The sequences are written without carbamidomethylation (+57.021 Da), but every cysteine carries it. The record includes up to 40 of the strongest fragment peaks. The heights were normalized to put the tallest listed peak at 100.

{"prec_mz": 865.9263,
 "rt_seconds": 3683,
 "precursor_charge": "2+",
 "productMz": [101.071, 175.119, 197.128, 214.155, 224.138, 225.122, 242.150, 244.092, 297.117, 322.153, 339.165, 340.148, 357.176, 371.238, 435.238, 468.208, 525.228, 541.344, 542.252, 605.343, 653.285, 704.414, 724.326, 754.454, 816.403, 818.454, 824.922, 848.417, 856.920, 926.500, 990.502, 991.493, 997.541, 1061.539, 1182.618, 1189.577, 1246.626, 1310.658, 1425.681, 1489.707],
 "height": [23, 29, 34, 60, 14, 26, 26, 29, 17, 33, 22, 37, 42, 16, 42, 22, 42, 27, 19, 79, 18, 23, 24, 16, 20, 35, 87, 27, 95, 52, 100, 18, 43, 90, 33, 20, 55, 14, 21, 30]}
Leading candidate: QLDQGQAGDNVGLLM[Oxidation]R
Confidence: 0.99
Molecular formula: C70H119N23O26S
Monoisotopic mass: 1729.8417 Da
Error: -2.1 ppm
Intensity explained: 82%
Precursor neutral mass: 1729.838 Da
Stretches of unproven order: Q1-L2, G8-D9, G12-L13
Marked peaks:
- 175.119: y1 +R
- 322.153: y2 +M[Oxidation]
- 435.238: y3 +L
- 605.343: y5 +GL
- 704.414: y6 +V
- 818.454: y7 +N
- 990.502: y9 +GD
- 1061.539: y10 +A
- 1246.626: y12 +GQ
- 1489.707: y14 +DQ
- 242.150: b2 +QL
- 357.176: b3 +D
- 542.252: b5 +QG
- 371.238: y3-CH4SO
- 541.344: y5-CH4SO
- 754.454: y7-CH4SO
- 926.500: y9-CH4SO
- 997.541: y10-CH4SO
- 1182.618: y12-CH4SO
- 224.138: b2-H2O
- 225.122: b2-NH3
- 339.165: b3-H2O
- 340.148: b3-NH3
- 468.208: b4-NH3
- 525.228: b5-NH3
- 653.285: b6-NH3
- 724.326: b7-NH3
- 101.071: a1
- 214.155: a2
- 856.920: p-H2O++
- 244.092: int. DQ

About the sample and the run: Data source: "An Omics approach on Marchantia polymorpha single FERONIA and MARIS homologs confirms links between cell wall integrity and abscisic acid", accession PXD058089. In terms of species, the sample is from Marchantia polymorpha. Sample conditions: run type: fraction series; material: thallus with rhizoids; pooled conditions: Tak-1, Tak-2, Mpfer-1, Mpmri-1; extract: strong cation exchange fractionation; fraction: SCX fraction 5. The peptides result from digestion with trypsin. The mass spectrometer used was Q Exactive Plus, with HCD as the fragmentation method.